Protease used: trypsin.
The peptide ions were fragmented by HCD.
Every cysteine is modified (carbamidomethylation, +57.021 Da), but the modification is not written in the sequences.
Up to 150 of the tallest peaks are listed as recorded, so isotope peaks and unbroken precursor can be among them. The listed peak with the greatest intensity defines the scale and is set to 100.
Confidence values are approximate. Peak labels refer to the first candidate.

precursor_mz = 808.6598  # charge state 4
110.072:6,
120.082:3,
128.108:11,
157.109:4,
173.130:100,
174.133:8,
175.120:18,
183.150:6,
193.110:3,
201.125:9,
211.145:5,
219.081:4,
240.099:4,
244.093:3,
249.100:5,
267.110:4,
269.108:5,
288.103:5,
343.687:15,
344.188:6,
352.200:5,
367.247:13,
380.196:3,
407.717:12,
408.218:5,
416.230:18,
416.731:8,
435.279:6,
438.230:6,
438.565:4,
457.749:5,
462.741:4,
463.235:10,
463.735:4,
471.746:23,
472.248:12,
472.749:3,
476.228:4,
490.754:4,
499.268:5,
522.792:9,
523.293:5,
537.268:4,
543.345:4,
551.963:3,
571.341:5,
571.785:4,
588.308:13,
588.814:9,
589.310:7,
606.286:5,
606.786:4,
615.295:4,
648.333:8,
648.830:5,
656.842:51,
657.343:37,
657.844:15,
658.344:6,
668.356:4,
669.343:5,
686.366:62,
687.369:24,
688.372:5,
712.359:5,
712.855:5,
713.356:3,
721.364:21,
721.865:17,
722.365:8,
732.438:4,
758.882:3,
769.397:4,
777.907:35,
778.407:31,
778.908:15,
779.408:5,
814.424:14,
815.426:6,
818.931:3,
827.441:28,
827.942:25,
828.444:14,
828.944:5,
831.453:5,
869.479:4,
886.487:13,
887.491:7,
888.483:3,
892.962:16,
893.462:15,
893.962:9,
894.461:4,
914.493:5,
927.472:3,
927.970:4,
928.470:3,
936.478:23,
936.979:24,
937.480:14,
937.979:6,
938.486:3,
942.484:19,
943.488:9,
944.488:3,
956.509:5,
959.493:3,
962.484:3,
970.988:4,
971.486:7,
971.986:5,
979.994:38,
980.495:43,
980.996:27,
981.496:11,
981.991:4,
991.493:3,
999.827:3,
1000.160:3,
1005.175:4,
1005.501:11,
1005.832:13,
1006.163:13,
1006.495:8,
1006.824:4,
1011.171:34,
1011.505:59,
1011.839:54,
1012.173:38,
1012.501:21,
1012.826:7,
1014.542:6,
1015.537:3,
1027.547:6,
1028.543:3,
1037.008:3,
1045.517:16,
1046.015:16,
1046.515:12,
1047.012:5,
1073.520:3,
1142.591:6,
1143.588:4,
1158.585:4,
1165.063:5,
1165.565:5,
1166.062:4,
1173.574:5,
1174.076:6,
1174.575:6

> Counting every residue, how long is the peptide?
It has 28 residues.

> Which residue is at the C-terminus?
That is arginine (R).

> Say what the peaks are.
110.072 is imm. H | 120.082 is imm. F | 157.109 is y(1)-H2O | 173.130 is a(2) | 174.133 is a(2) 13C | 175.120 is y(1) | 183.150 is internal IP-CO | 201.125 is b(2) | 211.145 is internal IP | 219.081 is internal MS | 244.093 is internal DQ | 249.100 is internal EH-H2O | 267.110 is internal EH | 269.108 is internal HM | 367.247 is internal PLR | 380.196 is internal IEH | 438.230 is y(11)+++ | 438.565 is y(11)+++ 13C | 476.228 is internal RGFD | 522.792 is y(9)++ | 523.293 is y(9)++ 13C | 551.963 is y(14)+++ | 571.341 is internal PLRGF | 588.308 is y(10)++ | 588.814 is y(10)++ 13C | 648.333 is y(11)-NH3++ | 648.830 is y(11)-NH3++ 13C | 656.842 is y(11)++ | 657.343 is y(11)++ 13C | 657.844 is y(11)++ 13C2 | 658.344 is y(11)++ 13C3 | 686.366 is internal PLRGFD | 687.369 is internal PLRGFD 13C | 688.372 is internal PLRGFD 13C2 | 712.359 is y(12)-H2O++ | 712.855 is y(12)-H2O++ 13C | 713.356 is y(12)-H2O++ 13C2 | 721.364 is y(12)++ | 721.865 is y(12)++ 13C | 722.365 is y(12)++ 13C2 | 769.397 is y(13)-NH3++ | 777.907 is y(13)++ | 778.407 is y(13)++ 13C | 778.908 is y(13)++ 13C2 | 779.408 is y(13)++ 13C3 | 818.931 is y(14)-NH3++ | 827.441 is y(14)++ | 827.942 is y(14)++ 13C | 828.444 is y(14)++ 13C2 | 828.944 is y(14)++ 13C3 | 869.479 is y(7)-NH3 | 886.487 is b(8) | 887.491 is b(8) 13C | 892.962 is y(15)++ | 893.462 is y(15)++ 13C | 893.962 is y(15)++ 13C2 | 894.461 is y(15)++ 13C3 | 927.472 is y(16)-H2O++ | 927.970 is y(16)-NH3++ | 928.470 is y(16)-NH3++ 13C | 936.478 is y(16)++ | 936.979 is y(16)++ 13C | 937.480 is y(16)++ 13C2 | 937.979 is y(16)++ 13C3 | 956.509 is y(8)-NH3 | 970.988 is y(17)-H2O++ | 971.486 is y(17)-NH3++ | 971.986 is y(17)-NH3++ 13C | 979.994 is y(17)++ | 980.495 is y(17)++ 13C | 980.996 is y(17)++ 13C2 | 981.496 is y(17)++ 13C3 | 1011.171 is y(26)+++ | 1011.505 is y(26)+++ 13C | 1011.839 is y(26)+++ 13C2 | 1012.173 is y(26)+++ 13C3 | 1014.542 is b(9) | 1015.537 is b(9) 13C | 1027.547 is y(9)-NH3 | 1028.543 is y(9)-NH3 13C | 1037.008 is y(18)-NH3++ | 1045.517 is y(18)++ | 1046.015 is y(18)++ 13C | 1046.515 is y(18)++ 13C2 | 1047.012 is y(18)++ 13C3 | 1158.585 is y(10)-NH3

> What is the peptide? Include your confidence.
SIPLRGFDQQMSSMVIEHMASHGTRFLR
Match confidence: 0.99
Could also be: none

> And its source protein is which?
Thioredoxin reductase 2, mitochondrial (TXNRD2, Q9NNW7), residues 250 to 277.

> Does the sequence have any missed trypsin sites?
Yes, 2: after R5 and R25.

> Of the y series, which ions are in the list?
y1, y9, y10, y11, y12, y13, y14, y15, y16, y17, y18 and y26.